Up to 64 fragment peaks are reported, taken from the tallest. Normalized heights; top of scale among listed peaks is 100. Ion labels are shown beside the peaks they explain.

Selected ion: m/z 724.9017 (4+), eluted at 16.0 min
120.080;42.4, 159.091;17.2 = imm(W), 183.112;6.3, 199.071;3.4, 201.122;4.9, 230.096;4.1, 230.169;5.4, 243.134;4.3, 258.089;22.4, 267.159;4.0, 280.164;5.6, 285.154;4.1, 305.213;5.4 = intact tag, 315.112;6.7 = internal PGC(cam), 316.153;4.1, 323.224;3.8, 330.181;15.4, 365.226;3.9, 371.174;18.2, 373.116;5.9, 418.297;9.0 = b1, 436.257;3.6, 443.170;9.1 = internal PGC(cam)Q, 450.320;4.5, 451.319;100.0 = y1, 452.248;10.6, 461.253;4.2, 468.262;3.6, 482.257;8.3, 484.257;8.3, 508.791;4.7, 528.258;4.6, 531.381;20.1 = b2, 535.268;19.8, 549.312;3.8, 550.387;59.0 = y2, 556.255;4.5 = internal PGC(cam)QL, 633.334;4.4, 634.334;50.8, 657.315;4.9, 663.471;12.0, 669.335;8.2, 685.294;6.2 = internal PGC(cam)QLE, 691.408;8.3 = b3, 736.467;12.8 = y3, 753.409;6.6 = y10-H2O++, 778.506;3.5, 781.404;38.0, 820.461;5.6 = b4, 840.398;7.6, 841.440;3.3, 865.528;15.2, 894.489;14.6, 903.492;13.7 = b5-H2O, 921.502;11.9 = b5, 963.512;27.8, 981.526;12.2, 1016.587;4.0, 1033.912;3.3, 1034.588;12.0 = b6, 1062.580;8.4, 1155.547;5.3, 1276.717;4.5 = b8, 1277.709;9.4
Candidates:
  (tmtpro)-LLC(cam)ETLLEPGC(cam)QLESLWVK(tmtpro) (secure)
Molecular formula: C118[13C]14H216N26[15N]4O37S2
Mass error: +1.4 ppm
Matched intensity: 40%
Bonds covered: 10 of 18
Species: Homo sapiens
Stretches of unproven order: L7-E8, P9-L16

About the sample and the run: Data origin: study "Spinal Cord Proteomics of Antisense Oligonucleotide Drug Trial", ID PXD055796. The sample comes from Homo sapiens. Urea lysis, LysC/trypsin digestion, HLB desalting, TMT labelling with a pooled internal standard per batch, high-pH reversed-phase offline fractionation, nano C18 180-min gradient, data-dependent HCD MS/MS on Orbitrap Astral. Sample details: run type: fraction series; material: spinal cord tissue; extract: high-pH reversed-phase peptide fraction; fraction: 23. Digestion: trypsin. Spectra from Orbitrap Astral, fragmentation method HCD.